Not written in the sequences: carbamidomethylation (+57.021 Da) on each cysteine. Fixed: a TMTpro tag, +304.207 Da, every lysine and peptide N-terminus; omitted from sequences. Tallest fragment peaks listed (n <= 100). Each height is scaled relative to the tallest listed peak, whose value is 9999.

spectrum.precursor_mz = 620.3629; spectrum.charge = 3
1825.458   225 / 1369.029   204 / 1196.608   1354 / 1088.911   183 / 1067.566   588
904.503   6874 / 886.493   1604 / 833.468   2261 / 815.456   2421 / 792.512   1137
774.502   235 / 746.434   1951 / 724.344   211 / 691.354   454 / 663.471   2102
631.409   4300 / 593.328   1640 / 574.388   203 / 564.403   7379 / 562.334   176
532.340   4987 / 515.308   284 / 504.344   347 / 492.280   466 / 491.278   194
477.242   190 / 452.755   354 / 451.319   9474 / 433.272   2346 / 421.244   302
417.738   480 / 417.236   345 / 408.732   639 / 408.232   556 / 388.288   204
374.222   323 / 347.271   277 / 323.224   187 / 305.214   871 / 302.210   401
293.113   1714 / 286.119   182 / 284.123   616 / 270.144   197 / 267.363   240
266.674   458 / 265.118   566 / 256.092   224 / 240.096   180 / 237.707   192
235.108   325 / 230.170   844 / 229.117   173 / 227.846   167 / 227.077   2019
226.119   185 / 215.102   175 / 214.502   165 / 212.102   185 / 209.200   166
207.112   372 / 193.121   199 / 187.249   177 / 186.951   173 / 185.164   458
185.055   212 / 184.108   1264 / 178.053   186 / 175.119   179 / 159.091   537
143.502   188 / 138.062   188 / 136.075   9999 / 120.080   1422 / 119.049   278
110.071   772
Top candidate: QVVDSAYEVIK
Assignment confidence: 99%
Alternative assignments: none
Mods: only the fixed ones; Monoisotopic mass: 1858.0697 Da; Mass error: -1.5 ppm; Backbone bonds with an ion: 10 of 10; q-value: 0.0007; Residues whose order the peaks leave open: none
Fragment ions: 136.075 [imm(Y)] | 207.112 [internal AY-CO] | 215.102 [internal VD] | 229.117 [internal EV] | 235.108 [internal AY] | 265.118 [internal YE-CO] | 293.113 [internal YE] | 305.214 [whole tag] | 433.272 [b1] | 451.319 [y1] | 504.344 [a2] | 515.308 [b2-NH3] | 532.340 [b2] | 564.403 [y2] | 631.409 [b3] | 663.471 [y3] | 746.434 [b4] | 774.502 [y4-H2O] | 792.512 [y4] | 815.456 [b5-H2O] | 833.468 [b5] | 886.493 [b6-H2O] | 904.503 [b6] | 1067.566 [b7] | 1196.608 [b8]

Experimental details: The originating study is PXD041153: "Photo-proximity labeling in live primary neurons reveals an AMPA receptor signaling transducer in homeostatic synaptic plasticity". The sample was taken from Rattus norvegicus. Conditions of this sample: material: primary neurons. Enzymatic digestion was performed using trypsin. The instrument in this experiment was Orbitrap Exploris 480. Where isotope peaks gave a fragment's charge, it was converted to its singly charged m/z.